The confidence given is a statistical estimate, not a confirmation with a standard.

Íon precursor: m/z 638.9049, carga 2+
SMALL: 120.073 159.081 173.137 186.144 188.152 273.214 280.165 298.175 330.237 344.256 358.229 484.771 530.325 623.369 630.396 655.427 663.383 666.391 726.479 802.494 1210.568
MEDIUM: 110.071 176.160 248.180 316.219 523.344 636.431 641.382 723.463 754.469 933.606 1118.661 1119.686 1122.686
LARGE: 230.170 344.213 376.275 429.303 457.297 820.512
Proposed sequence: (+229.16)-NLPSLFK(+229.16) - firm
Mods: a TMT 6/10/11-plex tag on the N-terminus and a TMT 6/10/11-plex tag on K7 | Molecular formula: C55[13C]8H103N11[15N]2O14 | Calculated mass: 1275.7957 Da | Precursor mass error: -0.3 ppm | Explained intensity: 79% | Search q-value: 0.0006 | Protein: Exportin-5 (XPO5, Q9HAV4) | Location: 1174-1180 | Residues the ladder does not order: none
Peaks accounted for:
tag ion: 230.170
internal LPS-H2O: 280.165
internal LPS: 298.175
a1: 316.219
b1: 344.213
y1: 376.275
a2: 429.303
b2: 457.297
y2: 523.344
b4-H2O: 623.369
precursor-NH3++: 630.396
y3: 636.431
b4: 641.382
y4: 723.463
b5: 754.469
y5-H2O: 802.494
y5: 820.512
y6: 933.606

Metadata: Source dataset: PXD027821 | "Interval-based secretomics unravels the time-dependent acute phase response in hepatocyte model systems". Species of origin: Homo sapiens. Recorded for this sample: material: secretome (cell culture supernatant). Protease for the digest: trypsin. Recorded on Q Exactive.